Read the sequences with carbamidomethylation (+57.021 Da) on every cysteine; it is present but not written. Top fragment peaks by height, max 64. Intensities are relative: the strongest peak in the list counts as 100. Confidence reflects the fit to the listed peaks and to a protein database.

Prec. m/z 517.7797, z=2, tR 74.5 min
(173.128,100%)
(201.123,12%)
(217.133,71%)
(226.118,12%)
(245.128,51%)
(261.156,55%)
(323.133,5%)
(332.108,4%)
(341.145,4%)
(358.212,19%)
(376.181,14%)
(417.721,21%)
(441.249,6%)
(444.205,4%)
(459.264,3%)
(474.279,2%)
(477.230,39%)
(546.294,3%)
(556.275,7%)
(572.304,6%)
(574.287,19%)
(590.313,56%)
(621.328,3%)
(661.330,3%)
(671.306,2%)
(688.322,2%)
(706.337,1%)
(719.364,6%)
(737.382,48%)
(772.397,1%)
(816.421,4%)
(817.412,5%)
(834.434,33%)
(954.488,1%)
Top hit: SLPFLTDNK, probability 99%
Chemical formula: C47H75N11O15
Precursor mass error: +0.4 ppm
Protein match: Complement C4 (LOC106573398, A0ABM3EVL7)
Protein positions: 1153-1161
Taxon: Salmo salar
Stretches of unproven order: S1-L2, N8-K9
Annotated peaks:
173.128  a2
201.123  b2
217.133  int(PF-CO)
245.128  int(PF)
261.156  y2
358.212  int(LPF)
376.181  y3
417.721  y7 2+
444.205  int(LTDN)
477.230  y4
572.304  y5-H2O
574.287  int(PFLTD)
590.313  y5
737.382  y6
816.421  y7-H2O
817.412  y7-NH3
834.434  y7

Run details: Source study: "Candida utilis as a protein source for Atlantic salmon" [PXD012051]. The origin of the sample is Salmo salar. Peptides were produced with trypsin as the protease. Instrument = Q Exactive.